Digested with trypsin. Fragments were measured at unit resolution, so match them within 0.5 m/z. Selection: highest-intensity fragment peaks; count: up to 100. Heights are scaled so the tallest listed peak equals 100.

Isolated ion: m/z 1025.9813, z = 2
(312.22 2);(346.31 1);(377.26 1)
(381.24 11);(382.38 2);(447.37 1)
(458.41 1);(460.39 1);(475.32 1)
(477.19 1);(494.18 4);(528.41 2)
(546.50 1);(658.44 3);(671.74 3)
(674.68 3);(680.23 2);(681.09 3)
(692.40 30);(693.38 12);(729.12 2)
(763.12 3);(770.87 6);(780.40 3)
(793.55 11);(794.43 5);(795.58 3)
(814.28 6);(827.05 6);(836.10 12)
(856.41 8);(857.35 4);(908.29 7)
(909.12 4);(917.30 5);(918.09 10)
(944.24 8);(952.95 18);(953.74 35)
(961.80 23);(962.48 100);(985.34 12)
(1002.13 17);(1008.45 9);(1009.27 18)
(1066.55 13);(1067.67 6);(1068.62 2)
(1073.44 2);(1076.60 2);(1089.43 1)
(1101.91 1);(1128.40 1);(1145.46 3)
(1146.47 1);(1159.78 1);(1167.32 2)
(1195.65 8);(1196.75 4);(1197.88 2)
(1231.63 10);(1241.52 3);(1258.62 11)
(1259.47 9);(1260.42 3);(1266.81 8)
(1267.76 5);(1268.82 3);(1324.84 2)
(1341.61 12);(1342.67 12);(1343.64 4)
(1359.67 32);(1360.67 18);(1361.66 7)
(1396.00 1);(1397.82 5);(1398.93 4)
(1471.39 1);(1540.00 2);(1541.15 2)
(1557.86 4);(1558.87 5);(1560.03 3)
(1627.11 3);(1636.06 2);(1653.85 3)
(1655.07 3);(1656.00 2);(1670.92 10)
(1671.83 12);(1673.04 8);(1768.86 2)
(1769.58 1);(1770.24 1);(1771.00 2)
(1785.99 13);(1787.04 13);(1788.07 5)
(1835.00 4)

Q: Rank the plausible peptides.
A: KHNNC[+57.0215]MAEC[+57.0215]LTPTIYAK (0.99)

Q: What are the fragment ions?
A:
- y3, 381.24
- y6, 692.40
- y7, 793.55
- y9, 1066.55
- y10, 1195.65
- y11, 1266.81
- y12, 1397.82
- y14, 1671.83
- y15, 1785.99
- b7, 856.41
- b8, 985.34
- b9, 1145.46
- b10, 1258.62
- b11, 1359.67
- b14, 1670.92
- b14^2, 836.10
- b10-17, 1241.52
- b11-18, 1341.61
- b16^2 or y16-18^2, 952.95
- y3 isotope, 382.38
- y6 isotope, 693.38
- y7 isotope, 794.43
- b7 isotope, 857.35
- y9 isotope, 1067.67
- b9 isotope, 1146.47
- y10 isotope, 1196.75
- b10 isotope, 1259.47
- y11 isotope, 1267.76
- b11 isotope, 1360.67
- y12 isotope, 1398.93
- y15 isotope, 1787.04